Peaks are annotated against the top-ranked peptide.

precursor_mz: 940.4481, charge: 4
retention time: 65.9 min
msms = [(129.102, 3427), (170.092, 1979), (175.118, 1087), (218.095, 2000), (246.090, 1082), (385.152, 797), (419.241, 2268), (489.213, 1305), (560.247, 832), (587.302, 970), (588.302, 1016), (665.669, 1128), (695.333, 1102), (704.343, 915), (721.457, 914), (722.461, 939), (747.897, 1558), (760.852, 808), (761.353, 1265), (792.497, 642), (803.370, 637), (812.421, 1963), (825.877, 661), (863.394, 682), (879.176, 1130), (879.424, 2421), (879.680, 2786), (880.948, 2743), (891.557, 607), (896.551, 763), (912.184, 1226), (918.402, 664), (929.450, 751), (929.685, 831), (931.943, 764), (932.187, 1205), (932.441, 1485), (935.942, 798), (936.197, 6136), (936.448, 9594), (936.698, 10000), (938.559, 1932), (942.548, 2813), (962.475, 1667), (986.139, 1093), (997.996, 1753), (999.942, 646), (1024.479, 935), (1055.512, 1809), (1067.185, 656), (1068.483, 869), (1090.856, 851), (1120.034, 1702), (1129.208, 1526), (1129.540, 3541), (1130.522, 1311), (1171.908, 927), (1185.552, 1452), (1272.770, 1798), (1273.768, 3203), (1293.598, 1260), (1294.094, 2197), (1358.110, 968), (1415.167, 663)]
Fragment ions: y1 +R = 175.12, y3 +LM = 419.24, y12^2 = 747.90, y13^2 +E = 812.42, y14^2 +H = 880.95, y15^2 +Y = 962.48, y16^2 +A = 998.00, y16^3 = 665.67, y17^2 +D = 1055.51, y18^2 +E = 1120.03, y19^2 +M = 1185.55, y21^2 +SE = 1293.60, y24^3 +KLE = 986.14, y25^3 +D = 1024.48, y26^3 +K = 1067.19, y27^3 +A = 1090.86, y28^3 +D = 1129.21, y29^3 +K = 1171.91, y29^4 = 879.18, b2 +NM = 246.09, b4 +KD = 489.21, b5 +A = 560.25, b7 +KD = 803.37, b10^2 +KLE = 587.30, b12^2 +SE = 695.33, b13^2 +M = 760.85, b16^2 +EDA = 918.40, b17^2 +Y = 999.94, b18^2 +H = 1068.48, b23^2 = 1358.11, a2 = 218.10, precursor-H2O^4 = 935.94, precursor-NH3^4 = 936.20, b13^2 isotope = 761.35, y29^4 isotope = 879.42, y29^4 2nd isotope = 879.68, precursor-NH3^4 isotope = 936.45, precursor-NH3^4 2nd isotope = 936.70, y28^3 isotope = 1129.54, y21^2 isotope = 1294.09
Best hit: NMKDAKDKLESEMEDAYHEHQANLLRQDLMR - 0.99
Modifications: none | Calculated monoisotopic mass: 3757.7611 Da | Mass error: +0.6 ppm | Bond coverage: 18 of 30 | Residues whose order the peaks leave open: N1-M2, K8-E10, S11-E12, H20-N23, L24-D28, L29-M30

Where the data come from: Source species: Homo sapiens. Sample details: extract: whole proteome; method: triplex SILAC (light/medium/heavy), basic reversed-phase fractionation, Q Exactive; silac mix: light lenalidomide 1 uM, medium lenalidomide 10 uM, heavy DMSO; fraction: 07. The protease used was trypsin. Ion dissociation was performed by HCD.